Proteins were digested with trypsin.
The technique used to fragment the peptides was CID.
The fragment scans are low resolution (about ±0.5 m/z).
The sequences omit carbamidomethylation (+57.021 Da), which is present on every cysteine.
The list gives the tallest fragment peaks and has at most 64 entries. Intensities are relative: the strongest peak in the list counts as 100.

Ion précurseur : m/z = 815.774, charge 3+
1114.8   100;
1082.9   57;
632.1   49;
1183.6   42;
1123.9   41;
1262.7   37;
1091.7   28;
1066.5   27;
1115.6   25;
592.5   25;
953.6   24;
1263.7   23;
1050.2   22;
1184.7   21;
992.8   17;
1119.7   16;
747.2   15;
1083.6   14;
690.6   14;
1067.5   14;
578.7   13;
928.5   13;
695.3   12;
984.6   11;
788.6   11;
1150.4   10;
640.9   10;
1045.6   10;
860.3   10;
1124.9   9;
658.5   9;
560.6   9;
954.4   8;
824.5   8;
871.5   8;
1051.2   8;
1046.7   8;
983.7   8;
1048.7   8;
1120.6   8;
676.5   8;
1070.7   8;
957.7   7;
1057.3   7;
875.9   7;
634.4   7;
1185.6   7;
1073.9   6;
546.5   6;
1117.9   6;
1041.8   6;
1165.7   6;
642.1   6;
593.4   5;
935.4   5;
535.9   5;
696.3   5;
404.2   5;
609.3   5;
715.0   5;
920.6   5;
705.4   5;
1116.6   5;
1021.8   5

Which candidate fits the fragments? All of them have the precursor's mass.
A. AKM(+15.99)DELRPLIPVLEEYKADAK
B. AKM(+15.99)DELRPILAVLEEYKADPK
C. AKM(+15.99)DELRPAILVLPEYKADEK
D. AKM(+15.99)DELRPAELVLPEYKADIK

A. The matched b and y ions number 27 for A, 15 for B, 9 for C and 8 for D.

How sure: 90%
Identified fragments: 404.2 y4; 592.5 b10++; 632.1 y11++; 640.9 b11++; 690.6 b12++; 695.3 y6; 696.3 y6 isotope; 747.2 b13++; 824.5 y7; 860.3 b7; 871.5 y15++; 928.5 y16++; 935.4 y8-H2O; 953.6 y8; 954.4 y8 isotope; 983.7 y17-H2O++; 992.8 y17++; 1021.8 b17++; 1050.2 y18++; 1057.3 b18++; 1066.5 y9; 1067.5 y9 isotope; 1070.7 b9; 1114.8 b19++; 1123.9 y19++; 1150.4 b20++; 1183.6 b10; 1184.7 b10 isotope; 1262.7 y11; 1263.7 y11 isotope